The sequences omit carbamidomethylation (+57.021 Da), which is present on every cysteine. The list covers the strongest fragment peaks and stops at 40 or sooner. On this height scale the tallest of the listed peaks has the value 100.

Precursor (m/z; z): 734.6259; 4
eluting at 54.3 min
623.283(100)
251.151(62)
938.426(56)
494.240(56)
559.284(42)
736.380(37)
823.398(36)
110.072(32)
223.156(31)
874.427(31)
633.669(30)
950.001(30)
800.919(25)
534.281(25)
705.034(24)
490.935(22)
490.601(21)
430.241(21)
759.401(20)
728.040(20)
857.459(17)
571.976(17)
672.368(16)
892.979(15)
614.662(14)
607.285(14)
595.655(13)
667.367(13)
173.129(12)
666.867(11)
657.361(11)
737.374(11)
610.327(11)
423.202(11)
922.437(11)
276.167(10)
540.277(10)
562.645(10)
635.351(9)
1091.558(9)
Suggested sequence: HLTTSITTLNHLHMLAGGVDSLEAM[Oxidation]TR
Probability correct: 99%
Elemental formula: C124H207N37O41S2
Theoretical neutral mass: 2934.4692 Da
From protein: Vacuolar protein sorting-associated protein 53 homolog (VPS53, Q5VIR6)
Species: Homo sapiens
Precursor neutral mass: 2934.474 Da
Order taken from the database: H1-L2, T3-S5, I6-H11, S21-L22, T26-R27
Peak identities: y2 = 276.167, y3 = 423.202, y4 = 494.240, y5 = 623.283, y7 = 823.398, y8 = 938.426, b2 = 251.151, b5 = 540.277, b11 2+ = 610.327, b12 2+ = 666.867, b13 3+ = 490.601, b14 2+ = 800.919, b14 3+ = 534.281, b15 2+ = 857.459, b15 3+ = 571.976, b16 2+ = 892.979, b16 3+ = 595.655, b17 3+ = 614.662, b18 2+ = 950.001, b18 3+ = 633.669, b20 3+ = 705.034, y4-CH4SO = 430.241, y5-CH4SO = 559.284, y6-CH4SO = 672.368, y7-CH4SO = 759.401, y8-CH4SO = 874.427, b6-H2O = 635.351, a2 = 223.156, immonium H = 110.072, b13 3+ isotope = 490.935, b12 2+ isotope = 667.367

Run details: Sample: Homo sapiens. Proteolytic enzyme: trypsin. Fragmentation was carried out by HCD.